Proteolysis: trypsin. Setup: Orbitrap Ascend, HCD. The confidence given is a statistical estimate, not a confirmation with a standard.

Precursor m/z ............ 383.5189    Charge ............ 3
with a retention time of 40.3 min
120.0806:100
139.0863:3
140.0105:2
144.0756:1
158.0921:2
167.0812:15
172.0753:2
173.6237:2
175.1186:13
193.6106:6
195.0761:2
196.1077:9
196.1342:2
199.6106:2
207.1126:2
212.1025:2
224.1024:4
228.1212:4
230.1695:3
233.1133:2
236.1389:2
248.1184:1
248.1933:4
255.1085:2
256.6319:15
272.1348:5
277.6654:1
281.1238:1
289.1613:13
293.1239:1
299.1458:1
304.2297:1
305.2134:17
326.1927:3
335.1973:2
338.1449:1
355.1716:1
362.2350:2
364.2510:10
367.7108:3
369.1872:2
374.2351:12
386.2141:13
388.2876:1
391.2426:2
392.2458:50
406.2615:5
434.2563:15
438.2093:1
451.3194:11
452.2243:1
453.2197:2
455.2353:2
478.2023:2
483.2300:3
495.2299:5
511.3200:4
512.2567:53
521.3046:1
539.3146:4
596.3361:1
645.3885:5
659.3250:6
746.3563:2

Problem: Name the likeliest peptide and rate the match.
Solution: {"[TMTpro]-SFGS[Phospho]PNR": "99%"}

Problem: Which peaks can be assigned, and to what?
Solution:
imm F	120.0806
y1-NH3	158.0921
y1	175.1186
y3(2+)	193.6106
internal PN	212.1025
y4-H3PO4(2+)	228.1212
y5-H3PO4(2+)	256.6319
y2-NH3	272.1348
y2	289.1613
tag ion	305.2134
a1	364.2510
y3-NH3	369.1872
y3	386.2141
b1	392.2458
y4-H3PO4	455.2353
a2	511.3200
y5-H3PO4	512.2567
b2-H2O	521.3046
b2	539.3146
b3	596.3361
y6-H3PO4	659.3250

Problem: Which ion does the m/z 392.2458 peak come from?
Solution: The signal at m/z 392.2458 is annotated b1: the first residue (S), charge 1+.

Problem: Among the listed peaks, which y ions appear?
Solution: y1, y2 and y3.

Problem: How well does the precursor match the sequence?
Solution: That is an error of +0.1 ppm, since the calculated m/z is 383.5189.